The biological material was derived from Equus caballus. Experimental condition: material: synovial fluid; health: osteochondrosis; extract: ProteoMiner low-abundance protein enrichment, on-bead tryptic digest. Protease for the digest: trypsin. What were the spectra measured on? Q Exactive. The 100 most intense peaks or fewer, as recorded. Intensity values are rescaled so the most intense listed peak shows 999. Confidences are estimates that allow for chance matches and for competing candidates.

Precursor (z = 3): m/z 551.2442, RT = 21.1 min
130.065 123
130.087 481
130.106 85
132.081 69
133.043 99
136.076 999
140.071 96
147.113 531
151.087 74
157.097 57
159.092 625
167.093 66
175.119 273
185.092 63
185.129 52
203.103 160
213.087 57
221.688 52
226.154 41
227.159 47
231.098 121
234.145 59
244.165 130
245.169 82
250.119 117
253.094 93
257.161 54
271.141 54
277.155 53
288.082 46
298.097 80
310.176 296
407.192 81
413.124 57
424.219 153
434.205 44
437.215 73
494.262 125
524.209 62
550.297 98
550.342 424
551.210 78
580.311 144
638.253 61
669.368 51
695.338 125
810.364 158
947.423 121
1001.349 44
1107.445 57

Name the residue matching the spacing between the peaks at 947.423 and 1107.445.
Subtraction gives 160.022, which matches the residue mass of cysteine (C) with carbamidomethylation (160.031).

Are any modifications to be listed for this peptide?
Yes. Mods: carbamidomethylation on C5 and deamidation on N8.

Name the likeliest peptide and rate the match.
{"KTEWC[Carbamidomethyl]HDN[Deamidated]GVNYK": "confident"}

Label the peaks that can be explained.
130.087	y1-17
133.043	imm C(cam)
136.076	imm Y
147.113	y1
157.097	internal-GV
159.092	imm W
203.103	internal-TE-28
213.087	internal-TE-18
231.098	internal-TE
253.094	internal-HD
271.141	internal-GVN
288.082	internal-DN[Deamidated]G
298.097	internal-C[Carbamidomethyl]H
310.176	y2
407.192	y3-17
413.124	internal-C[Carbamidomethyl]HD
424.219	y3
434.205	internal-GVNY
580.311	y5
695.338	y6
810.364	y7
947.423	y8
1107.445	y9

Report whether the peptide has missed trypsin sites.
The enzyme failed to cut after K1, giving a count of 1.

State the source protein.
Isoform 2 of Fibronectin (FN1, Q28377-2), residues 2081 to 2093.

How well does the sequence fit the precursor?
Theory gives m/z 551.2438; the error is then +0.7 ppm.